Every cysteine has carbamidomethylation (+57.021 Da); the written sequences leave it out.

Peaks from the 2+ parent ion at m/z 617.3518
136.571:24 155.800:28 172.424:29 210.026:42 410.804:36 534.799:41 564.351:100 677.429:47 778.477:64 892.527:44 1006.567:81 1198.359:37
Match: LNNNTILYLR (very strong, 99%)
Mods: none | Chemical formula: C55H92N16O16 | Theoretical neutral mass: 1232.6877 Da | Mass error: +1.1 ppm | Explained intensity: 59% | Cleavages seen: 5 of 9 | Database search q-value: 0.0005 | Species: Drosophila melanogaster | Precursor neutral mass: 1232.689 Da
Fragment ions: y4 (564.351); y8 (1006.567); y6 (778.477); y5 (677.429); y7 (892.527)

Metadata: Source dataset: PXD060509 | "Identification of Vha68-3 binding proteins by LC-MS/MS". organism=Drosophila melanogaster. Conditions of this sample: strain: S2 cell line; material: cells; extract: anti-HA immunoprecipitate, in-gel digest. The proteins were cleaved with trypsin. The instrument used was Orbitrap Fusion Lumos. Where isotope peaks gave a fragment's charge, it was converted to its singly charged m/z.